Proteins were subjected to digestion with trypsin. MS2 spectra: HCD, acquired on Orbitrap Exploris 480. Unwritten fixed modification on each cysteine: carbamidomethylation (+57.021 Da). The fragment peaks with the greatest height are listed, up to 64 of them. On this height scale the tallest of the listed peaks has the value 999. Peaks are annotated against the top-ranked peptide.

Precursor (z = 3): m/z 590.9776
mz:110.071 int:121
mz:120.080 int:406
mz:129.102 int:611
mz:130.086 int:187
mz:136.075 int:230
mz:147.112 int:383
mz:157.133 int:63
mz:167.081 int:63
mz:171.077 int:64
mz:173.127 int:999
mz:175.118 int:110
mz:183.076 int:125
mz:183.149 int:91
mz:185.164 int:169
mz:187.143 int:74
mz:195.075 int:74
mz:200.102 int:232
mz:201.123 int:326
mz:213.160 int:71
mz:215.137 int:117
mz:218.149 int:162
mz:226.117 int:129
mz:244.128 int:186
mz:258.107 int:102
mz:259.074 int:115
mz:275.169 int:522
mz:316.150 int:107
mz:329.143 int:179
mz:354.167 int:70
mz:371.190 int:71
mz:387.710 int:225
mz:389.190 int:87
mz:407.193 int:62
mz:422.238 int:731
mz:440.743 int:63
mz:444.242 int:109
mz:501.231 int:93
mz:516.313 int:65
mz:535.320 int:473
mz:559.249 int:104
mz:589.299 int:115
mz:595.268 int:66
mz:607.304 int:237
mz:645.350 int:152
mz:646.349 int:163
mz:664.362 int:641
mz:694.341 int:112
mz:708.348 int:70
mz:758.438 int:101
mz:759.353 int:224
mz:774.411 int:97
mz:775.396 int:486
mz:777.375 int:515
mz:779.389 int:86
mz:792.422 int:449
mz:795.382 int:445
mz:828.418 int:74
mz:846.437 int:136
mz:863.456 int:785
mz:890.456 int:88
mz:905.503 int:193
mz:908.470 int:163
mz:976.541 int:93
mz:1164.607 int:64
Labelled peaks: 147.11: y1, 218.15: y2, 275.17: y3, 422.24: y4, 535.32: y5, 664.36: y6, 792.42: y7, 863.46: y8, 976.54: y9, 1164.61: y11, 201.12: b2, 316.15: b3, 444.24: b4, 607.30: b5, 694.34: b6, 795.38: b7, 908.47: b8, 129.10: y1-H2O, 130.09: y1-NH3, 646.35: y6-H2O, 774.41: y7-H2O, 775.40: y7-NH3, 387.71: y7-H2O^2, 846.44: y8-NH3, 589.30: b5-H2O, 777.38: b7-H2O, 389.19: b7-H2O^2, 890.46: b8-H2O, 173.13: a2, 187.14: internal TI-CO, 200.10: internal AQ, 215.14: internal TI, 244.13: internal DK, 258.11: internal QE, 329.14: internal AQE, 371.19: internal QEI, 407.19: internal DKY, 120.08: imm. F, 136.08: imm. Y
Rank 1: SLDKYSTIAQEIFGAK 99%
Molecular formula: C80H127N19O26
Theoretical neutral mass: 1769.9200 Da
Precursor error: -5.1 ppm
Bonds covered: 14 of 15
Neutral mass: 1769.911 Da